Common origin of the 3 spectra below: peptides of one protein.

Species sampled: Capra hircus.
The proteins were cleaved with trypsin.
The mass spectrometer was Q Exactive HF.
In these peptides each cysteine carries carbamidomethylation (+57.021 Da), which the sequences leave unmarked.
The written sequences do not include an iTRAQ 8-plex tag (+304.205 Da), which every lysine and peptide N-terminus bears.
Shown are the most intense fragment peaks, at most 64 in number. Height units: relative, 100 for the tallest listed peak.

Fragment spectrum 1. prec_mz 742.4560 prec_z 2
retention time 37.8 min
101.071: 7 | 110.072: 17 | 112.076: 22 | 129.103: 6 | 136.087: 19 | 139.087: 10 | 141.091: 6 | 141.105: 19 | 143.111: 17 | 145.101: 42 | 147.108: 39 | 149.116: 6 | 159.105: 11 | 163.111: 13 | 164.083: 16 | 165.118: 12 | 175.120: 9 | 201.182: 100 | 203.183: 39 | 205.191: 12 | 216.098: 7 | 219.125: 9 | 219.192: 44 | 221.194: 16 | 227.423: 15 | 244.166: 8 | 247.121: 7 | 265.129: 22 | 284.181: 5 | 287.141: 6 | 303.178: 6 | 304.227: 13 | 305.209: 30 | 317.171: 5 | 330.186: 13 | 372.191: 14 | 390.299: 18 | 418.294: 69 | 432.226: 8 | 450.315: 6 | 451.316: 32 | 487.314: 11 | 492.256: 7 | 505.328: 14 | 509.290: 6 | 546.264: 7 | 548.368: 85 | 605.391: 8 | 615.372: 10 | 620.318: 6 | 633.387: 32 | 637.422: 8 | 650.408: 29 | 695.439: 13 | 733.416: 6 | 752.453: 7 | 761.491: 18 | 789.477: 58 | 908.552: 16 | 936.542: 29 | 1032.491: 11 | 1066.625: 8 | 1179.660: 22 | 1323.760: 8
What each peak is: 451.316: y1 +K; 548.368: y2 +P; 695.439: y3 +F; 1066.625: y6 +SQR; 418.294: b1 +L; 505.328: b2 +S; 633.387: b3 +Q; 789.477: b4 +R; 936.542: b5 +F; 487.314: b2-H2O; 615.372: b3-H2O; 390.299: a1; 605.391: a3; 761.491: a4; 908.552: a5; 101.071: imm. Q; 305.209: cleaved tag
Proposed peptide: LSQRFPK
Assignment confidence: highly likely

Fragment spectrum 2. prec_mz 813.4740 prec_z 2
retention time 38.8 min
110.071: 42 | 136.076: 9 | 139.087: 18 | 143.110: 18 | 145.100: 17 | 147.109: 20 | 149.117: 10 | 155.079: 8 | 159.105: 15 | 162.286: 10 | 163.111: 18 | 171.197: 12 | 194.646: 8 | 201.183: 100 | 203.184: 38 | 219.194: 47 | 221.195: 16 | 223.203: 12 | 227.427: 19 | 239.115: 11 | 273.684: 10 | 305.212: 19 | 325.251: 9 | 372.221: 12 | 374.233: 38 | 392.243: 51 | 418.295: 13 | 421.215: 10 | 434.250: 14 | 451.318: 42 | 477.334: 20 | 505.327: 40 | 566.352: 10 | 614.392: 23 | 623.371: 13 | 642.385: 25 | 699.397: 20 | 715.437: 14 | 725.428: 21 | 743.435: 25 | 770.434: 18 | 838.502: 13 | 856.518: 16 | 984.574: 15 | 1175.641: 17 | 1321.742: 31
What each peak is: 451.318: y1 +K; 566.352: y2 +D; 623.371: y3 +G; 770.434: y4 +F; 984.574: y6 +TL; 392.243: b1 +S; 505.327: b2 +L; 642.385: b3 +H; 743.435: b4 +T; 372.221: b4^2+; 856.518: b5 +L; 1175.641: b8 +FGD; 725.428: b4-H2O; 838.502: b5-H2O; 477.334: a2; 614.392: a3; 715.437: a4; 239.115: int. HT; 110.071: imm. H; 305.212: cleaved tag
Proposed peptide: SLHTLFGDK
Assignment confidence: almost certain

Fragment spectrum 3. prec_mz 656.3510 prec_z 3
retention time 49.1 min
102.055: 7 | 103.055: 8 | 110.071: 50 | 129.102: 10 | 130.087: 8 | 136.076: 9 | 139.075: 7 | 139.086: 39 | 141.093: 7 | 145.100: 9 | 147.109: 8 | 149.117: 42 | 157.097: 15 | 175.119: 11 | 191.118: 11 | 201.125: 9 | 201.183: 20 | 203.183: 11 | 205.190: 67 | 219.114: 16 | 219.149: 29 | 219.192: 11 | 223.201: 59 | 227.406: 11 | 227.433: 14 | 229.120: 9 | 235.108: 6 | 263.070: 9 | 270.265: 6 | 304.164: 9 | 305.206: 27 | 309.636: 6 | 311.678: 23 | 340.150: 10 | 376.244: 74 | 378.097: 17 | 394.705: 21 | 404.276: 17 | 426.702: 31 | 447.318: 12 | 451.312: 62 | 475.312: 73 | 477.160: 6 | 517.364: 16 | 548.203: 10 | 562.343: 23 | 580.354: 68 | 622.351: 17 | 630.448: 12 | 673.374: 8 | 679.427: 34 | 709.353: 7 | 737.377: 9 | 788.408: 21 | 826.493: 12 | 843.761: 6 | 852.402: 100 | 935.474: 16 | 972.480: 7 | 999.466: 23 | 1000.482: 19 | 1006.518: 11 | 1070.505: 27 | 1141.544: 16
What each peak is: 451.312: y1 +K; 580.354: y2 +E; 679.427: y3 +V; 826.493: y4 +F; 376.244: b1 +A; 475.312: b2 +V; 622.351: b3 +M(+15.99); 737.377: b4 +D; 852.402: b5 +D; 999.466: b6 +F; 1070.505: b7 +A; 1141.544: b8 +A; 562.343: y2-H2O; 673.374: b4-CH4SO; 788.408: b5-CH4SO; 935.474: b6-CH4SO; 447.318: a2; 191.118: int. FA-CO; 219.114: int. FA; 263.070: int. M(+15.99)D; 378.097: int. M(+15.99)DD; 477.160: int. VM(+15.99)DD; 102.055: imm. E
Proposed peptide: AVM(+15.99)DDFAAFVEK
Assignment confidence: almost certain

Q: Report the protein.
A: Albumin (ALB, P02768, Homo sapiens).

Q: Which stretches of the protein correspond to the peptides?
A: SLHTLFGDK (89-97), LSQRFPK (243-249), AVMDDFAAFVEK (570-581).

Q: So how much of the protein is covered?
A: That is 28 of 609 residues, so 5%.